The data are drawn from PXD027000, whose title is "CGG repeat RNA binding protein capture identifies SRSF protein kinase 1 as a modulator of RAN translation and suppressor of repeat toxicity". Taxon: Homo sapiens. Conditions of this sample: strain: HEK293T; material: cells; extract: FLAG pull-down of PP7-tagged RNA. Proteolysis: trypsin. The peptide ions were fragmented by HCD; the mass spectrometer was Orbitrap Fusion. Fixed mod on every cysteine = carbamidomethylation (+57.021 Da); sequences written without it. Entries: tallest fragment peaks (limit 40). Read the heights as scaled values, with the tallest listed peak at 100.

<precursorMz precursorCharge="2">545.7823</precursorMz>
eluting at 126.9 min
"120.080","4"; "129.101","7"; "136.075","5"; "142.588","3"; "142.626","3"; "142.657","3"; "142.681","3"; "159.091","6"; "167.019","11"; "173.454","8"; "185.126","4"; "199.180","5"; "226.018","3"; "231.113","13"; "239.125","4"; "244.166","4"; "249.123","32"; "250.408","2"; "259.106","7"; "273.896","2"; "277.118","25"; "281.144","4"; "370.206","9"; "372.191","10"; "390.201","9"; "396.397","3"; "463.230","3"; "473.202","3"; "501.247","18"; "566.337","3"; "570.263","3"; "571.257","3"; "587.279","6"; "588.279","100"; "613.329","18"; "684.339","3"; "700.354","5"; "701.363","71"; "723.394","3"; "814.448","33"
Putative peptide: EFLLSMANR(+10) - 99%
Mods: a heavy SILAC label on R9
Calculated mass: 1089.5516 Da
Precursor error: -1.5 ppm
Cleavages seen: 6 of 8
Protein match: Peptidyl-prolyl cis-trans isomerase G (PPIG, Q13427)
Residues: 107-115
Organism: Homo sapiens
Neutral mass: 1089.550 Da
Order not shown by the fragments: E1-F2, A7-N8
Explained peaks: 588.279 is y5, 701.363 is y6, 814.448 is y7, 249.123 is a2, 277.118 is b2, 501.247 is y4, 372.191 is b3-18, 370.206 is y3, 390.201 is b3, 259.106 is b2-18, 120.080 is imm. F, 185.126 is y1, 571.257 is y5-17, 684.339 is y6-17, 570.263 is y5-18